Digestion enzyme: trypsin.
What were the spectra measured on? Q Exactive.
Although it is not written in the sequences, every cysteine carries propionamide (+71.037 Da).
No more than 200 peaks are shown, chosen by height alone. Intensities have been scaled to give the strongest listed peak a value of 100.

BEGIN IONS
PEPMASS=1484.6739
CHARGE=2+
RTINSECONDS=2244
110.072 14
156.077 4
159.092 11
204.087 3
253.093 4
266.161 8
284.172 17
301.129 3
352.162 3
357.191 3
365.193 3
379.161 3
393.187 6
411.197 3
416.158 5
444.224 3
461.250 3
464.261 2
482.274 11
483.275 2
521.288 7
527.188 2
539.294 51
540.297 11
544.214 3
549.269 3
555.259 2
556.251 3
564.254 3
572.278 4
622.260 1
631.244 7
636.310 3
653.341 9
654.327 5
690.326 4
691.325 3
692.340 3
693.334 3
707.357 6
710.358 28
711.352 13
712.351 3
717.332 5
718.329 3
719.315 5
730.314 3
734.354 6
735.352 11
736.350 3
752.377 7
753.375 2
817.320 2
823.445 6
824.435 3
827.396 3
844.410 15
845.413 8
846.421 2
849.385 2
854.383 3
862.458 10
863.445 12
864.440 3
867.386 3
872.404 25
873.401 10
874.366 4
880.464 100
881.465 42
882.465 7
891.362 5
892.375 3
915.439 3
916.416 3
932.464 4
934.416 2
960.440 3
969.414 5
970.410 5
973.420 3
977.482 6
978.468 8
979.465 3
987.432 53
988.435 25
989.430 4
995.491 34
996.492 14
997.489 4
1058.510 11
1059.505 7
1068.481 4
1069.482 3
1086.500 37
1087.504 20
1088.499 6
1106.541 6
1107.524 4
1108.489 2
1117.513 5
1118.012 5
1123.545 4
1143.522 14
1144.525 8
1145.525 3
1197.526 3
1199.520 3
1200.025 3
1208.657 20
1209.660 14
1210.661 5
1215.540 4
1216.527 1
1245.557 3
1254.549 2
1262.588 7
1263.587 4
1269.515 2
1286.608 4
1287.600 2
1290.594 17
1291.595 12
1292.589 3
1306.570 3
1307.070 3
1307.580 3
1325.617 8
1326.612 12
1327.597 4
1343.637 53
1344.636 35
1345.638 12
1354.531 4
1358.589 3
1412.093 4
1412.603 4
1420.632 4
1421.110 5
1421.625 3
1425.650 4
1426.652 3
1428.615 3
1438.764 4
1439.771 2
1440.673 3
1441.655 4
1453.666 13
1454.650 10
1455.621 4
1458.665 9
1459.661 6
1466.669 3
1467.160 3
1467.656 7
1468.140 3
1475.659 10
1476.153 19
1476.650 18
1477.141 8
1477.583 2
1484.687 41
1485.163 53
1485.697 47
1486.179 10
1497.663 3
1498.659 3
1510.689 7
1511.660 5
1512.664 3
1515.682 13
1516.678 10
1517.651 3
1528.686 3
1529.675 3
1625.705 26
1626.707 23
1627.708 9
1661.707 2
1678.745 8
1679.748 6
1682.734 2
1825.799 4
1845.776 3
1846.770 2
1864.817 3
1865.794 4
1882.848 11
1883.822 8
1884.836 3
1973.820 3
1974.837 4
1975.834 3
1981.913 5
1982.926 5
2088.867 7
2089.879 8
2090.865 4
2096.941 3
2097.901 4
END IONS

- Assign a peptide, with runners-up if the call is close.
  LGWSQYHDTGFYGNGYQNGIGNGPTHK (very strong)

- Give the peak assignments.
  110.072 (imm. H) | 159.092 (imm. W) | 253.093 (internal-HD) | 266.161 (y2-H2O) | 284.172 (y2) | 301.129 (internal-YH) | 357.191 (b3) | 379.161 (internal-SQY) | 393.187 (internal-GPTH) | 416.158 (internal-YHD) | 444.224 (b4) | 464.261 (y4-H2O) | 482.274 (y4) | 483.275 (y4 isotope) | 521.288 (y5-H2O) | 539.294 (y5) | 540.297 (y5 isotope) | 544.214 (internal-QYHD) | 555.259 (b5-NH3) | 572.278 (b5) | 636.310 (y6-NH3) | 653.341 (y6) | 692.340 (y7-H2O) | 693.334 (y7-NH3) | 710.358 (y7) | 717.332 (b6-H2O) | 735.352 (b6) | 736.350 (b6 isotope) | 823.445 (y8) | 844.410 (a7) | 845.413 (a7 isotope) | 846.421 (a7 2nd isotope) | 854.383 (b7-H2O) | 862.458 (y9-H2O) | 863.445 (y9-NH3) | 872.404 (b7) | 873.401 (b7 isotope) | 880.464 (y9) | 881.465 (y9 isotope) | 882.465 (y9 2nd isotope) | 969.414 (b8-H2O) | 970.410 (b8-NH3) | 977.482 (y10-NH3) | 987.432 (b8) | 988.435 (b8 isotope) | 989.430 (b8 2nd isotope) | 1108.489 (y21-H2O^2+) | 1117.513 (y21^2+) | 1118.012 (y21^2+ isotope) | 1215.540 (b22^2+) | 1254.549 (y23-NH3^2+) | 1306.570 (y24^2+) | 1307.070 (y24^2+ isotope) | 1307.580 (y24^2+ 2nd isotope) | 1325.617 (y13-NH3) | 1326.612 (y13-NH3 isotope) | 1455.621 (b12) | 1475.659 (precursor-H2O^2+) | 1476.153 (precursor-H2O^2+ isotope) | 1476.650 (precursor-H2O^2+ 2nd isotope) | 1477.141 (precursor-H2O^2+ 3rd isotope) | 1981.913 (y19) | 1982.926 (y19 isotope) | 2088.867 (b18) | 2089.879 (b18 isotope) | 2096.941 (y20)

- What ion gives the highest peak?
  mz=880.464; ion=y9; description=the last 9 residues (GIGNGPTHK), charge 1+

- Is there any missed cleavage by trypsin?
  Count: 0.